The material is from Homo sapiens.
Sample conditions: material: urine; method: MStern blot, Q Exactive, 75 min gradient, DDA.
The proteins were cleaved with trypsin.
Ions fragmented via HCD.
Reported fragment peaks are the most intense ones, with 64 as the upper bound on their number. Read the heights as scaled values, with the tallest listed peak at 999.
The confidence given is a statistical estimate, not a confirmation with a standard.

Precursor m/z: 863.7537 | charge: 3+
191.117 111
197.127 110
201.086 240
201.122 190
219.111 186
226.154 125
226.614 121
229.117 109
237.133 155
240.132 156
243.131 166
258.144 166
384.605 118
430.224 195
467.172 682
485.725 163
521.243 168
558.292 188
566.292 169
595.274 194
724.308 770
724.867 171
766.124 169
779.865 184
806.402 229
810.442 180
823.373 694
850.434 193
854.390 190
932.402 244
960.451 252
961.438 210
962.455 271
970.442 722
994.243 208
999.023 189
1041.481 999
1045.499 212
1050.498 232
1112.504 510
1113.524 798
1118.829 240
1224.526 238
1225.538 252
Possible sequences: {"ATKEQLKAVMDDFAAFVEKC[+57.0215]C[+57.0215]K": "90%"}
Monoisotopic mass: 2588.2437 Da
Intensity explained: 46%
Backbone bonds with an ion: 7 of 21
Protein: Albumin (ALB, P02768)
Position in protein: 563-584
Organism: Homo sapiens
Observed mass: 2588.239 Da
Order taken from the database: A1-E4, L6-A14, E18-K19, C20-K22
Matched peaks: {"int(FA-CO)": 191.117, "int(VE-CO)": 201.122, "int(FA)": 219.111, "int(VE)": 229.117, "int(KE-H2O)": 240.132, "int(KE)": 258.144, "b4": 430.224, "y3": 467.172, "y7^2": 485.725, "y8^2": 521.243, "b5": 558.292, "y5": 724.308, "y6": 823.373, "y7": 970.442, "y8": 1041.481}